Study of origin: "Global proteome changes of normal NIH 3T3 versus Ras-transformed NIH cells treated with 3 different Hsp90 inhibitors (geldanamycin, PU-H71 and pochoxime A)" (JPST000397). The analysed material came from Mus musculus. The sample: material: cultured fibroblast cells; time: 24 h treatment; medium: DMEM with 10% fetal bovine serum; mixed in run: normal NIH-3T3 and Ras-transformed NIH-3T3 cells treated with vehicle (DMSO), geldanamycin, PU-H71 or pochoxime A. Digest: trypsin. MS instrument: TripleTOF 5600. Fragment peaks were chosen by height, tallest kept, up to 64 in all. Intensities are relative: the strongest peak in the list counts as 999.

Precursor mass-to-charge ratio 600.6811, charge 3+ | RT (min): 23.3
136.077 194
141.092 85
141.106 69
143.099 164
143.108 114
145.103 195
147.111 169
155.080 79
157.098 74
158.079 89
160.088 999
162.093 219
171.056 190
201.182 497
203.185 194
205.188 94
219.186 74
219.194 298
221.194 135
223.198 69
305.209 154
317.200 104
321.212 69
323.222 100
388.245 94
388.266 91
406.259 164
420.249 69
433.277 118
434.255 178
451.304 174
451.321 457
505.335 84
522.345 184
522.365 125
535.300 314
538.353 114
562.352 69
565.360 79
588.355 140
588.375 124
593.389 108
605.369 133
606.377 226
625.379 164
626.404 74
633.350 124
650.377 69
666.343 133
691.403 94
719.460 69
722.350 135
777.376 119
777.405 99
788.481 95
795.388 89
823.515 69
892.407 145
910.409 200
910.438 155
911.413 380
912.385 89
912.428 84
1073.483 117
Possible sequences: {"(itraq8)-TVTISQVSDNK(itraq8)": "fairly confident, 90%"}
PTMs: an iTRAQ 8-plex tag on the N-terminus and an iTRAQ 8-plex tag on K11 | From protein: SH3 domain-containing kinase-binding protein 1 (Sh3kbp1, Q8R550) | Taxon: Mus musculus | Residues whose order the peaks leave open: S5-D9
Assignments: {"y1": 451.321, "b3": 606.377, "b1": 406.259, "b5-H2O": 788.481, "b2": 505.335, "y2": 565.360, "b4": 719.460}